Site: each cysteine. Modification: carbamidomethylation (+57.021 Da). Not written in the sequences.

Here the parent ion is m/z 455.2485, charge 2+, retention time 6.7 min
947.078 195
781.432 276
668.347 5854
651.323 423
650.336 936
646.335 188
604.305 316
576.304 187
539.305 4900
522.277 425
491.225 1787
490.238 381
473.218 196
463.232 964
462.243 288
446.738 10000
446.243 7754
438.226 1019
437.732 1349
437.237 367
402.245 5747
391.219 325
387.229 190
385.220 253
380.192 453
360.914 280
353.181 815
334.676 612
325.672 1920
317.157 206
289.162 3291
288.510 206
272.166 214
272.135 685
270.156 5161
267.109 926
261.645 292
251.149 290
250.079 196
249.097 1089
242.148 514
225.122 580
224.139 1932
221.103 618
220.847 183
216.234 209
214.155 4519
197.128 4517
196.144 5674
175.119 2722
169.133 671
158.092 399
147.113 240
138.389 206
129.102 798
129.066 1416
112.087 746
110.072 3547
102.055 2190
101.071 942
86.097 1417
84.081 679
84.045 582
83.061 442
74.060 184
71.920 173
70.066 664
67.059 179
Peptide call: QIEHLNR
Est. probability: 99%
Other contenders: nothing close
PTMs: none
Elemental formula: C38H64N14O12
Backbone bonds with an ion: 6 of 6
Protein: UTP--glucose-1-phosphate uridylyltransferase (ASPBRDRAFT_59659, A0A1L9U4G0)
Neutral mass: 908.482 Da
Order taken from the database: none
Explained peaks:
ion	m/z
imm E-H2O	84.05
imm L/I	86.10
a1	101.07
imm E	102.06
imm H	110.07
imm R-NH3	112.09
y1-NH3	158.09
y1	175.12
a2	214.16
b2-H2O	224.14
b2-NH3	225.12
b2	242.15
int. EH-H2O	249.10
int. HL	251.15
y4-NH3^2+	261.65
int. EH	267.11
y4^2+	270.16
y2-NH3	272.14
y2	289.16
y5-H2O^2+	325.67
y5^2+	334.68
b3-H2O	353.18
int. IEH	380.19
y3-NH3	385.22
y6^2+	391.22
y3	402.25
precursor-H2O^2+	446.24
precursor-NH3^2+	446.74
b4-H2O	490.24
b4-NH3	491.23
y4-NH3	522.28
y4	539.31
b5-NH3	604.31
y5-H2O	650.34
y5-NH3	651.32
y5	668.35
y6	781.43

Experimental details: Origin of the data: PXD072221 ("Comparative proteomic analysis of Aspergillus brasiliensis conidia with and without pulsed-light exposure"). The sample was sourced from Aspergillus brasiliensis CBS 101740. The sample: strain: CBS 101740; material: conidia; treatment: pulsed light; dose: 1.24 J/cm2. Peptides were generated by digestion with trypsin. MS instrument: Q Exactive HF.